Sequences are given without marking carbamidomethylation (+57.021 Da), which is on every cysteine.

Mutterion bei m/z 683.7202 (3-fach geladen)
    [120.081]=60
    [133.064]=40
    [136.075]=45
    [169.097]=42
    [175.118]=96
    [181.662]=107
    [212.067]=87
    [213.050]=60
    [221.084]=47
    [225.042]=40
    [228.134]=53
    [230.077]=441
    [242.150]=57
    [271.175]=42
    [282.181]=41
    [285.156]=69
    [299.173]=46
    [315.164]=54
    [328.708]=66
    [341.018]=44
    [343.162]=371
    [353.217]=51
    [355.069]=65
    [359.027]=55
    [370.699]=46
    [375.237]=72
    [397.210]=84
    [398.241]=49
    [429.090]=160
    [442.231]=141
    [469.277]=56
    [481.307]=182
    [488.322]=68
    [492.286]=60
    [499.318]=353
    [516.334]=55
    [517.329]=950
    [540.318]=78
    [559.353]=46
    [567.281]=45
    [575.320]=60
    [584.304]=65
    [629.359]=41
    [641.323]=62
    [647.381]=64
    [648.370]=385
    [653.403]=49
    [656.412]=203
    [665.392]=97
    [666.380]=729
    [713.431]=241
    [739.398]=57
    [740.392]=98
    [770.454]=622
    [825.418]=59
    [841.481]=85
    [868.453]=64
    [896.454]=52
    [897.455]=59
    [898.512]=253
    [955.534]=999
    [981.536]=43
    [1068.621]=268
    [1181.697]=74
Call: DNLVAAGVQLLGGAGGPALTVR (0.99)
Mods: none
Chemical formula: C89H153N27O28
Calculated mass: 2048.1378 Da
Precursor mass error: +0.5 ppm
Matched intensity: 54%
Bond coverage: 18 of 21
Source protein: Conserved protein (Rv0825c, O53836)
Protein's organism: Mycobacterium tuberculosis
Precursor neutral mass: 2048.139 Da
Peak annotations: {"169.097": "internal-PA", "175.118": "y1", "212.067": "b2-H2O", "213.050": "b2-NH3", "228.134": "internal-NL", "230.077": "b2", "242.150": "internal-QL", "271.175": "y5-H2O 2+", "282.181": "internal-PAL", "285.156": "internal-GVQ", "299.173": "internal-VAAG", "315.164": "a3", "328.708": "y6 2+", "343.162": "b3", "375.237": "y3", "398.241": "internal-NLVA", "442.231": "b4", "488.322": "y4", "559.353": "y5", "567.281": "b6-NH3", "584.304": "b6", "641.323": "b7", "656.412": "y6", "713.431": "y7", "740.392": "b8", "770.454": "y8", "841.481": "y9", "868.453": "b9", "898.512": "y10", "955.534": "y11", "981.536": "b10", "1068.621": "y12", "1181.697": "y13"}

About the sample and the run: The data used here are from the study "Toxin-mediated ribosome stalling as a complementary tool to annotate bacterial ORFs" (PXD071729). In terms of species, the sample is from Mycobacterium tuberculosis H37Rv. Digestion was done with trypsin. Measurements were performed with Orbitrap Eclipse as the instrument.